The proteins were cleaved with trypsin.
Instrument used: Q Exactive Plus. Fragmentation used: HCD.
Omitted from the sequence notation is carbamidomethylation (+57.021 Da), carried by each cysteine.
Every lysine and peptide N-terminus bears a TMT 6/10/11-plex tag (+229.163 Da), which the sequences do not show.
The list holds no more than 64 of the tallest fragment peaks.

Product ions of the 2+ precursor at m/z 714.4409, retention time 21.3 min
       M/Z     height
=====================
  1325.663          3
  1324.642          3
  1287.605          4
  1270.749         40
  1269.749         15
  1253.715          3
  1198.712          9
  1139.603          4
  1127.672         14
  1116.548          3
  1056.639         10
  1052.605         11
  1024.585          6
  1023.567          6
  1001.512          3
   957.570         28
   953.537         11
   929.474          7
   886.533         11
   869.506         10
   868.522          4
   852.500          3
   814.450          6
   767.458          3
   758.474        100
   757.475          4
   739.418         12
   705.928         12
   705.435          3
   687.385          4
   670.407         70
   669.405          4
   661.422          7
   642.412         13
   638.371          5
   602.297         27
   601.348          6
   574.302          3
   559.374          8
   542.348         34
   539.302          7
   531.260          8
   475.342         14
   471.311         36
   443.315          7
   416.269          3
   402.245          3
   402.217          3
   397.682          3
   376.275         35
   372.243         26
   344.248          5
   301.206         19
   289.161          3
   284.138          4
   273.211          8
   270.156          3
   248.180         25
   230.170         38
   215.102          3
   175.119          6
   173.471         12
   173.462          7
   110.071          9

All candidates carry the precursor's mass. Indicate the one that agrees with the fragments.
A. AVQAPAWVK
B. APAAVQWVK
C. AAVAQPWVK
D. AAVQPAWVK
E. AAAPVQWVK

AAVAQPWVK, option C. Tally of matched b and y ions: 8 for A, 8 for B, 16 for C, 12 for D and 10 for E.

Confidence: 99%
Peak labels:
ion	m/z
intact tag	230.170
a1	273.211
int PW	284.138
b1	301.206
a2	344.248
b2	372.243
y1	376.275
a3	443.315
b3	471.311
y2	475.342
b4	542.348
a5	642.412
y3	661.422
b5	670.407
prec-H2O 2+	705.435
prec-NH3 2+	705.928
y4	758.474
b6	767.458
y5-NH3	869.506
y5	886.533
b7	953.537
y6	957.570
b8	1052.605
y7	1056.639
y8	1127.672